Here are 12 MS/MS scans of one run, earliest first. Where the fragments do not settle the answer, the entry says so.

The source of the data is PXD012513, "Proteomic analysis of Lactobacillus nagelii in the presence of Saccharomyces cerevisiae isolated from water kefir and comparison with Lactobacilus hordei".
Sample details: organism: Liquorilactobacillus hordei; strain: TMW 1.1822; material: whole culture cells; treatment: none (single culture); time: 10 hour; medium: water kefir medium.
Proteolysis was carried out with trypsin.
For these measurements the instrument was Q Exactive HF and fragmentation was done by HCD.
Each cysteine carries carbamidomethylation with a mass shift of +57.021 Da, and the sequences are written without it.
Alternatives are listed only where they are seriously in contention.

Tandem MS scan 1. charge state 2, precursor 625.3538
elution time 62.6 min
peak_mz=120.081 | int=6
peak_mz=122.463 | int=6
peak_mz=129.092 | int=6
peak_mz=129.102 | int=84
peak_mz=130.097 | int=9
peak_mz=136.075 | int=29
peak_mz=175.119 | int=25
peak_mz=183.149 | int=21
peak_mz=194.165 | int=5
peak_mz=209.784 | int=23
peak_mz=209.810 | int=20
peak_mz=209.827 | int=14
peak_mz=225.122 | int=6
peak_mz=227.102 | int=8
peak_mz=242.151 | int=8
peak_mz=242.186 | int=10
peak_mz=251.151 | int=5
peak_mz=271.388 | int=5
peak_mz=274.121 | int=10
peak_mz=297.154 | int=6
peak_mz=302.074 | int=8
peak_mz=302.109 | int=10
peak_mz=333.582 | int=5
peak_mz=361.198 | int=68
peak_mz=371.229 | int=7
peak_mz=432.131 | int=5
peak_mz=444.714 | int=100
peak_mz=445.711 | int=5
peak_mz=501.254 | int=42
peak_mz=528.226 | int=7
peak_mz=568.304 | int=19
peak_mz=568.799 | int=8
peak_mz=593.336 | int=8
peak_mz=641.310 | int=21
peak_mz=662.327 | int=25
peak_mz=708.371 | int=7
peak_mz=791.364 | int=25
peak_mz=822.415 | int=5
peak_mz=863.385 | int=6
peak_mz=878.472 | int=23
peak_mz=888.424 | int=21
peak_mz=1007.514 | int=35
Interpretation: IKEGLDVAFTR with an M+1 precursor - 0.99
Matched peaks:
120.081: immonium F
175.119: y1
242.186: b2
371.229: b3
568.304: y10 2+
593.336: y5
708.371: y6
878.472: y8
1007.514: y9

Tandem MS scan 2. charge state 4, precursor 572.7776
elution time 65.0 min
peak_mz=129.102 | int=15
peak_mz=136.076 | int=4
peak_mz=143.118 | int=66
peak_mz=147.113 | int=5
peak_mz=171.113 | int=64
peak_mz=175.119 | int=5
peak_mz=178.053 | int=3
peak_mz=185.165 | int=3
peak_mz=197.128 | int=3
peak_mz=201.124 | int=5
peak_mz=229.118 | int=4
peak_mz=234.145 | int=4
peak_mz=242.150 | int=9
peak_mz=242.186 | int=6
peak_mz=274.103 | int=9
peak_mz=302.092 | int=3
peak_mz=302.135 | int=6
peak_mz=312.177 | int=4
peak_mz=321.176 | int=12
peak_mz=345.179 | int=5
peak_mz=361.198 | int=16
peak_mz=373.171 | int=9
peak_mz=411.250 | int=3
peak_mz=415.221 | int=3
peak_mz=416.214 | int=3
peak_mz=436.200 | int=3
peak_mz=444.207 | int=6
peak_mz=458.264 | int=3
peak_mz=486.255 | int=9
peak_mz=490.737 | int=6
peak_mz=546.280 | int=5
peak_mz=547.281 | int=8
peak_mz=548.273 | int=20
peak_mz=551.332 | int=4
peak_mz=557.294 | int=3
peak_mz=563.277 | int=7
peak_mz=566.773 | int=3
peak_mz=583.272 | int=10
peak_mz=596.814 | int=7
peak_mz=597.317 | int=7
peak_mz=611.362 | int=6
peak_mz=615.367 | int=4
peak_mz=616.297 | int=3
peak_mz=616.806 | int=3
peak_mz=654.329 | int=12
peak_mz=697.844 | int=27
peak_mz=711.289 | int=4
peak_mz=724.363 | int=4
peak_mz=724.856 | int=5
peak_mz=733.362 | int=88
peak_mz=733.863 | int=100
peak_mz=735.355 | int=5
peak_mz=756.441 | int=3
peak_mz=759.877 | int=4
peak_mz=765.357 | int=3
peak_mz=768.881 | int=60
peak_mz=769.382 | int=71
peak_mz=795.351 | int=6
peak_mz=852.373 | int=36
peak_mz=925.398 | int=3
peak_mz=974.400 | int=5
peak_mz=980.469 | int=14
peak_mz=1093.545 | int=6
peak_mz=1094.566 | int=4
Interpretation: EANKNGDVDIVEDNYSLVHR with an M+1 precursor - 0.50 / EANKN[+0.9840]GDVDIVEDNYSLVHR - 0.10 / EAN[+0.9840]KNGDVDIVEDNYSLVHR - 0.05
The 1 Da shift has two readings: isotope or deamidation.
Matched peaks (best match):
136.076: immonium Y
175.119: y1
312.177: y2
411.250: y3
566.773: y9 2+
611.362: y5
925.398: b9-H2O

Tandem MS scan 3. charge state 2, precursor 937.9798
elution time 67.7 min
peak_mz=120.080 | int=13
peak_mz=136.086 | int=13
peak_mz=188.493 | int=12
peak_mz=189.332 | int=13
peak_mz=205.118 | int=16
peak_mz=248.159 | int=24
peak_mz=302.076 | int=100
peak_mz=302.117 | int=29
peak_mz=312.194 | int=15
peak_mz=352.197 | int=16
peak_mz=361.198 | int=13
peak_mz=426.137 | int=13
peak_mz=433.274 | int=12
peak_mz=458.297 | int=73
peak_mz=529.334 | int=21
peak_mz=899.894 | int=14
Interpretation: LTHQSM[+15.9949]DNAALFAPITK with an M+1 precursor - 0.90
Matched peaks:
120.080: immonium F
248.159: y2
312.194: int PIT
352.197: b3
458.297: y4
529.334: y5

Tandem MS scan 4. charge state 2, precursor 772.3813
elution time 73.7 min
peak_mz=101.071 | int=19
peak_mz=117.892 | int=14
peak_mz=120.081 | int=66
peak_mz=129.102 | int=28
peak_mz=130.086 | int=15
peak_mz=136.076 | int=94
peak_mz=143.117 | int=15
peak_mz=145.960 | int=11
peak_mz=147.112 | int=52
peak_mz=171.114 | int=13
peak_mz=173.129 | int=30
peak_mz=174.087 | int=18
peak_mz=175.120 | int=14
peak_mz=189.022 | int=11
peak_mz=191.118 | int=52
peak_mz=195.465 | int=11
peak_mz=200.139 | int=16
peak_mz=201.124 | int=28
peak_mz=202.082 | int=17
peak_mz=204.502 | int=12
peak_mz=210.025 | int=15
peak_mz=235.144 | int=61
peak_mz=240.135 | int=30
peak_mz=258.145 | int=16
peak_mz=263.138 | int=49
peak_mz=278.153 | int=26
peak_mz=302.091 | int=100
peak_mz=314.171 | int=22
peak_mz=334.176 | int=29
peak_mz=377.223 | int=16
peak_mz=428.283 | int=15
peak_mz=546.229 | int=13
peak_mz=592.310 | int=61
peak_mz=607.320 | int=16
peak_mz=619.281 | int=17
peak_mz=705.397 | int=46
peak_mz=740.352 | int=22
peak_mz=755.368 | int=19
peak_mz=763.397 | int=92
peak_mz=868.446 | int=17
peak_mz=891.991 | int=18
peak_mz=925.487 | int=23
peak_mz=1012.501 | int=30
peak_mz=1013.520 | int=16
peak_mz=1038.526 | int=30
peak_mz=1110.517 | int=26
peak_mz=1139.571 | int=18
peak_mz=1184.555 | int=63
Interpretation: ISGTGDSGYLSQVMK with an M+1 precursor - 0.99
Matched peaks:
101.071: immonium Q
129.102: y1-H2O
130.086: y1-NH3
136.076: immonium Y
147.112: y1
173.129: a2
201.124: b2
240.135: b3-H2O
258.145: b3
278.153: y2
334.176: int GYL
377.223: y3
592.310: y5
705.397: y6
868.446: y7
925.487: y8
1012.501: y9
1110.517: y10-NH3
1184.555: y11

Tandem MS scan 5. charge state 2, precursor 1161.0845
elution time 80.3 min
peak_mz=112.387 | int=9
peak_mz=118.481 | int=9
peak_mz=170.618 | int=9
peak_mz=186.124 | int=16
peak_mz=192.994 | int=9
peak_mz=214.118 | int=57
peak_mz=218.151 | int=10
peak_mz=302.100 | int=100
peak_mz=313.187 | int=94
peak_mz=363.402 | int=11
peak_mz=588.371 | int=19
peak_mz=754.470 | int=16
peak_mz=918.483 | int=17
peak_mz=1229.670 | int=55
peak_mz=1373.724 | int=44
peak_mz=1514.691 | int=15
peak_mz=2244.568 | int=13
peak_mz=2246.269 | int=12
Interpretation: VNVIYEMPLSEIIFDFFDK with an M+2 precursor - 0.40
Matched peaks:
186.124: a2
214.118: b2
313.187: b3
1373.724: y11

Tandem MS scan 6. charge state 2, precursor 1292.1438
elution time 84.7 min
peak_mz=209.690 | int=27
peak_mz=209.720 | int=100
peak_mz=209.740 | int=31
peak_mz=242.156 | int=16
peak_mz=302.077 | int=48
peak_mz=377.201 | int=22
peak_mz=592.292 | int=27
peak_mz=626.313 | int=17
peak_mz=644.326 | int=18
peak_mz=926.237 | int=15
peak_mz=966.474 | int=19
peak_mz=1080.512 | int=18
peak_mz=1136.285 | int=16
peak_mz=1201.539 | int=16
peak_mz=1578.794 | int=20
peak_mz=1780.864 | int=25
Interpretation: SSLNLESATTGNTLLNSSSINTTEK with an M+1 precursor - 0.90
Matched peaks:
377.201: y3
592.292: y5
626.313: b6-H2O
644.326: b6
966.474: y9
1080.512: y10
1578.794: y15
1780.864: y17

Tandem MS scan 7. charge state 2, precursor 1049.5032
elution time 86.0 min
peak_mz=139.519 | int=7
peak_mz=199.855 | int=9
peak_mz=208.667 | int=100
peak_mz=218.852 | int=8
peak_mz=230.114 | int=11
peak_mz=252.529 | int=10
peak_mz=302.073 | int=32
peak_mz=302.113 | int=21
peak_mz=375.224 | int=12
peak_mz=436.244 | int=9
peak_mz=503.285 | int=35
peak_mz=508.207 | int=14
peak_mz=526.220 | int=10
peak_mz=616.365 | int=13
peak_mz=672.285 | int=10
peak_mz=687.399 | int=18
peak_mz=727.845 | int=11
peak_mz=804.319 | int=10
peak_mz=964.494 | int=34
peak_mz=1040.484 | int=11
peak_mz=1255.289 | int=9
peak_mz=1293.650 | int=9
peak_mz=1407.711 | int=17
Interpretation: QTETTENSELNYAIQDLK with an M+1 precursor - 0.90
Matched peaks:
230.114: b2
375.224: y3
503.285: y4
616.365: y5
672.285: b6-H2O
687.399: y6
964.494: y8
1040.484: precursor-NH3 2+
1293.650: y11
1407.711: y12

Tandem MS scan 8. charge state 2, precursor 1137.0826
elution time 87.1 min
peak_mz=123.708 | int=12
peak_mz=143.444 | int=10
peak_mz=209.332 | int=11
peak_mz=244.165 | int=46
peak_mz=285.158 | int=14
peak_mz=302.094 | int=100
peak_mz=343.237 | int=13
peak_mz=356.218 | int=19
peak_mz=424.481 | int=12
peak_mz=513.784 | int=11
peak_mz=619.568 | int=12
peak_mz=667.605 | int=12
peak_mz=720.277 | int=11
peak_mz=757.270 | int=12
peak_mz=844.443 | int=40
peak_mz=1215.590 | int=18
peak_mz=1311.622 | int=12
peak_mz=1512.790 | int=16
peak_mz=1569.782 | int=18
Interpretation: LIEYANGPSLEEIN[+0.9840]GTVEVPK - 0.75
Matched peaks:
244.165: y2
343.237: y3
356.218: b3
844.443: y8
1215.590: y11
1512.790: y14
1569.782: y15

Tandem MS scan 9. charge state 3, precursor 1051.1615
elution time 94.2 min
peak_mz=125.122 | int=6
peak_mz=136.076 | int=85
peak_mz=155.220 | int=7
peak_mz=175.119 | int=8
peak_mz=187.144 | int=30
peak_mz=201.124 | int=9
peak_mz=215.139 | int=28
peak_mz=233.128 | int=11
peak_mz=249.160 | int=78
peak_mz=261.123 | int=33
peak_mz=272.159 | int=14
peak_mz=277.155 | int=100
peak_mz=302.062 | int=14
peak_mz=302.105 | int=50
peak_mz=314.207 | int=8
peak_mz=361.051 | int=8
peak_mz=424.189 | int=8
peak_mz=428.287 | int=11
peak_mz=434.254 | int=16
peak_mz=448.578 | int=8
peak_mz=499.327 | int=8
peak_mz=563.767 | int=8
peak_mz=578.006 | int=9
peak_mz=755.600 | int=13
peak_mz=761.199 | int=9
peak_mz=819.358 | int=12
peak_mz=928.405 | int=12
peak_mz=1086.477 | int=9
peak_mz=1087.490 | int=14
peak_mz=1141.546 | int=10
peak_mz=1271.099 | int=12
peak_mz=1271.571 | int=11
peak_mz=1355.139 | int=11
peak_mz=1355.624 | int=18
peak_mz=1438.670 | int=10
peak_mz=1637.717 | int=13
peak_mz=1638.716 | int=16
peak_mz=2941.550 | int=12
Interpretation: IYYPAPYLSNDTIPYYQSAYDTDMRK with an M+3 precursor - 0.60 / IYYPAPYLSN[+0.9840]DTIPYYQSAYDTDMRK with an M+2 precursor - 0.30
The 1 Da shift has two readings: isotope or deamidation.
Matched peaks (best match):
136.076: immonium Y
187.144: int TI-CO
201.124: int LS
215.139: int TI
233.128: int YP-CO
249.160: a2
261.123: int YP
277.155: b2
434.254: y3
819.358: y13 2+
928.405: y7
1086.477: y9
1087.490: y9 isotope
1271.099: y21 2+
1355.139: y23 2+
1637.717: y13
1638.716: y13 isotope

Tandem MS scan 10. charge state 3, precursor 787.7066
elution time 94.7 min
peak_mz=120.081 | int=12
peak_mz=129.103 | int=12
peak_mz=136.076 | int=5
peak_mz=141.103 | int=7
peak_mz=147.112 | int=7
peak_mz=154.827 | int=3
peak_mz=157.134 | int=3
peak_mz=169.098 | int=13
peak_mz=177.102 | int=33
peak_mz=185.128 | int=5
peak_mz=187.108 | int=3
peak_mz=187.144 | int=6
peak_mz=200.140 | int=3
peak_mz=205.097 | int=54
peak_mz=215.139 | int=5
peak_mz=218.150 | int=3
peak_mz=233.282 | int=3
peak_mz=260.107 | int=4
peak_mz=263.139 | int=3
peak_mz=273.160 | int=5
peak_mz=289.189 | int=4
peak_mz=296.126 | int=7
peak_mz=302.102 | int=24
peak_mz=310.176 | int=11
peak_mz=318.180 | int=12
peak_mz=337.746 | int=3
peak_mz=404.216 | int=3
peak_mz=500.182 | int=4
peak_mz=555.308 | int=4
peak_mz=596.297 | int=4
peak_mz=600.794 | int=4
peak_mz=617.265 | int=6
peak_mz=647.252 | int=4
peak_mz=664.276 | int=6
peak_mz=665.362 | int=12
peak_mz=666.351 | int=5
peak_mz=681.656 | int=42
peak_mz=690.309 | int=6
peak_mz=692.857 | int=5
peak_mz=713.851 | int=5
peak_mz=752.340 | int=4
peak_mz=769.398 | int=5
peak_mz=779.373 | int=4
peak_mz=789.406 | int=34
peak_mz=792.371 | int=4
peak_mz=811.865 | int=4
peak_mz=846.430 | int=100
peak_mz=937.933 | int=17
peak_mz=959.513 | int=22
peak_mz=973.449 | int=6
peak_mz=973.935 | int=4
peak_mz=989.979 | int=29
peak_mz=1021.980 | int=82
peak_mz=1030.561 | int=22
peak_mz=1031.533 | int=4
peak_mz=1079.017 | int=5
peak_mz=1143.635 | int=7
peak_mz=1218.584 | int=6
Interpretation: GFIPASM[+15.9949]VDDRFVEDLNQYK with an M+1 precursor - 0.70
Matched peaks:
120.081: immonium F
129.103: y1-H2O
136.076: immonium Y
147.112: y1
177.102: a2
205.097: b2
310.176: y2
318.180: b3
665.362: y5
681.656: y17 3+
713.851: y11 2+
937.933: y15 2+
973.449: y16 2+
989.979: y17-CH4SO 2+
1021.980: y17 2+

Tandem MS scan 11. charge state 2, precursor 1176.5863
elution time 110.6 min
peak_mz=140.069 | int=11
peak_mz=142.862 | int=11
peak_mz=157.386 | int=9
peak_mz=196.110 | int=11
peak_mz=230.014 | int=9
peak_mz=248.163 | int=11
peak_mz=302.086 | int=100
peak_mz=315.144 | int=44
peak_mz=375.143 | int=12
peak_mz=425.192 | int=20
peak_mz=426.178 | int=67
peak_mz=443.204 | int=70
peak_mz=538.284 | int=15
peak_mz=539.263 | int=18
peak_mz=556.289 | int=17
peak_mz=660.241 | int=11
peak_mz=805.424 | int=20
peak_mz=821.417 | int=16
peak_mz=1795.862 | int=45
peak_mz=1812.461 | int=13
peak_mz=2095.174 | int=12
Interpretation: QWQIPLSSNYAEIPTIM[+15.9949]SEK with an M+1 precursor - 0.60
Matched peaks:
315.144: b2
425.192: b3-H2O
426.178: b3-NH3
443.204: b3
538.284: b4-H2O
539.263: b4-NH3
556.289: b4
821.417: y7
1795.862: y16

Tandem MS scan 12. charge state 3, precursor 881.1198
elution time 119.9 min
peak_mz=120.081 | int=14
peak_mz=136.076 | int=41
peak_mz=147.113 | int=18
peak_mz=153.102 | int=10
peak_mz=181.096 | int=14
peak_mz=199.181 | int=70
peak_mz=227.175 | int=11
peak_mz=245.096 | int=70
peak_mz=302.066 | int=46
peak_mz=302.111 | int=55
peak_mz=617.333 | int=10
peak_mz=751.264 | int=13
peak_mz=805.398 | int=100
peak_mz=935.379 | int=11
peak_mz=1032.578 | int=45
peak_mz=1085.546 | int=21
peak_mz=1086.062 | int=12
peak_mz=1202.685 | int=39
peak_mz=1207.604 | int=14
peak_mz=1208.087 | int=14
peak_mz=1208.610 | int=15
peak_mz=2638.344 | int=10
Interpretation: LLPM[+15.9949]FDEDLANYGISSLKNWGIK with an M+1 precursor - 0.90
Matched peaks:
120.081: immonium F
136.076: immonium Y
147.113: y1
199.181: a2
227.175: b2
245.096: int PM[+15.9949]
617.333: y5
805.398: y21 3+
1032.578: y9
1085.546: y19 2+
1202.685: y11
1207.604: y21 2+